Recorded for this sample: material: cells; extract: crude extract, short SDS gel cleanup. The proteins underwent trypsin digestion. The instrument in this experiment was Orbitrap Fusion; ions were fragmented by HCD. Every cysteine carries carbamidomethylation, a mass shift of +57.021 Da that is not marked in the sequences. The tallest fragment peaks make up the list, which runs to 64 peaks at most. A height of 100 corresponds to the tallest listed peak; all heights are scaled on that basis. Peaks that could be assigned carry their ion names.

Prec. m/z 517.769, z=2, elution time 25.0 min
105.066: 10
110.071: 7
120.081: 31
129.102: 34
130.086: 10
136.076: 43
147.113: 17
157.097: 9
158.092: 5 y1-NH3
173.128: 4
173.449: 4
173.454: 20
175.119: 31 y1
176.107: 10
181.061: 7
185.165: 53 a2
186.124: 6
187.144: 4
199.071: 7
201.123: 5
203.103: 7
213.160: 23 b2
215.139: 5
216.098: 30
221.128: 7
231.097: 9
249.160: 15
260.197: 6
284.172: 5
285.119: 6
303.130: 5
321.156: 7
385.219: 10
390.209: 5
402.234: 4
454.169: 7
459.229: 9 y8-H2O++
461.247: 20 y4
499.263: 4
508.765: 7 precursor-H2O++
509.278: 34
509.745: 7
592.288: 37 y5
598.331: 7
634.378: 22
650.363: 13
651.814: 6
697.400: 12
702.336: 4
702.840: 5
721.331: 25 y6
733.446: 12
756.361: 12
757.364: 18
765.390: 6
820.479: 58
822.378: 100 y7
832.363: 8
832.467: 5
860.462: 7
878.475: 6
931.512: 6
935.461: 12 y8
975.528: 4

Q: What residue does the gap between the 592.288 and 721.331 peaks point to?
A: The step is 129.043; glutamate (E) has residue mass 129.043 and matches it.

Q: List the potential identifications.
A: VLTEMSQAR
Conf.: 99%
Probably co-isolated: RLDNVVYR/2 at m/z 517.79, with b3 385.219, b4 499.263, b5 598.331, y5 650.363, b6 697.400, y6 765.390, b7 860.462, y7 878.475